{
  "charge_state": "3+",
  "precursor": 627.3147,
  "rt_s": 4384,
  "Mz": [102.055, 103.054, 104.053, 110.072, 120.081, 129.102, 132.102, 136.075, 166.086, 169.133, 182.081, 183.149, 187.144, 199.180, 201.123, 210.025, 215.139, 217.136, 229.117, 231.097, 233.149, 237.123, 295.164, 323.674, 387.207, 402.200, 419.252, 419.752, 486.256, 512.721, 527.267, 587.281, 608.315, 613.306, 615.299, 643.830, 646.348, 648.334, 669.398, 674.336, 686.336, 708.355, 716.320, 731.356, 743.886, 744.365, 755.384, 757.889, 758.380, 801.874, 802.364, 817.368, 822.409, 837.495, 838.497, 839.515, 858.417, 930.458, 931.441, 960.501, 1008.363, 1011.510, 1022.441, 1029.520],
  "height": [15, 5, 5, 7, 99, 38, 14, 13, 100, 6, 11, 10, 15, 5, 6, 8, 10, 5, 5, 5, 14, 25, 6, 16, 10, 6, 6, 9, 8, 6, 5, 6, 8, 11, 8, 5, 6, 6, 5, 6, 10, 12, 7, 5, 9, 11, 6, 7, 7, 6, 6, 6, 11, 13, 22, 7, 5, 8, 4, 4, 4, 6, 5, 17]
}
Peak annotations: 166.09: y_1 +F; 237.12: y_2 +A; 402.20: b_4; 587.28: b_6 +GQ; 716.32: b_7 +E; 817.37: b_8 +T; 930.46: b_9 +L; 1029.52: b_10 +V; 643.83: b_12^2 +KE; 708.36: b_13^2 +E; 757.89: b_14^2 +V; 822.41: b_15^2 +E; 731.36: y_13-17^2; 1011.51: b_10-18; 187.14: internal TL-28; 201.12: internal EV-28; 215.14: internal TL; 229.12: internal EV; 231.10: internal ET; 486.26: internal VKEE; 102.06: imm E; 120.08: imm F
Best hit: SGKEGQETLVKEEVEAF - confident, 99%
Molecular formula: C81H130N20O31
Matched intensity: 51%

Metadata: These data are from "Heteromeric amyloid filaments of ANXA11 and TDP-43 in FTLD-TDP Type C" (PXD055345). The sample comes from Homo sapiens. Recorded for this sample: material: prefrontal cortex, sarkosyl-insoluble filament extract; clinical group: FTLD-TDP type C; extract: sarkosyl-insoluble, chymotrypsin digest; fraction: 1. Protease for the digest: chymotrypsin. Setup: Q Exactive Plus, HCD.